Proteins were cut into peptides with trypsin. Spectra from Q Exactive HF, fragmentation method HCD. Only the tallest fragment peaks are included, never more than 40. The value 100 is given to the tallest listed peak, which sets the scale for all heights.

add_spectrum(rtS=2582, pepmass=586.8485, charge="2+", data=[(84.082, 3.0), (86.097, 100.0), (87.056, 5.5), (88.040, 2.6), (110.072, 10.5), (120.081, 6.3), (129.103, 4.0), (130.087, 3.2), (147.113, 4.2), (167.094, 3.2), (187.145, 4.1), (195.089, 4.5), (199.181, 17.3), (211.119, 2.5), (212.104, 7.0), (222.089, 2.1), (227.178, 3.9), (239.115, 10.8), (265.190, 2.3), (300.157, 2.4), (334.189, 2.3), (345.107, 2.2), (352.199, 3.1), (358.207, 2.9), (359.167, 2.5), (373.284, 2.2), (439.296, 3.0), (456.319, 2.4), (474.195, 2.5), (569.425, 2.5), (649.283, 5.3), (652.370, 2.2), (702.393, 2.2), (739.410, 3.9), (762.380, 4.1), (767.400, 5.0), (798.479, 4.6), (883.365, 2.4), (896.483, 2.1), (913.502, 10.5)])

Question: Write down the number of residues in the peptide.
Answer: A total of 9 residues.

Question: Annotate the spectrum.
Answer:
* 86.097 = immonium L/I
* 913.502 = b7
* 147.113 = y1
* 129.103 = y1-H2O
* 130.087 = y1-NH3
* 84.082 = immonium K-NH3
* 358.207 = b3
* 702.393 = y5

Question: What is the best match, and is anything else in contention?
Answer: TKQIQQWIK [highly likely]

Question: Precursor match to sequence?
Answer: The theoretical m/z is 586.8429, which gives an error of +9.5 ppm.

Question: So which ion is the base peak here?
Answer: At m/z 86.097: immonium L/I, corresponding to the immonium ion of leucine or isoleucine.

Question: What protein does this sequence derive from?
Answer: Translation initiation factor IF-3, mitochondrial (MTIF3, Q9H2K0), residues 176 to 184.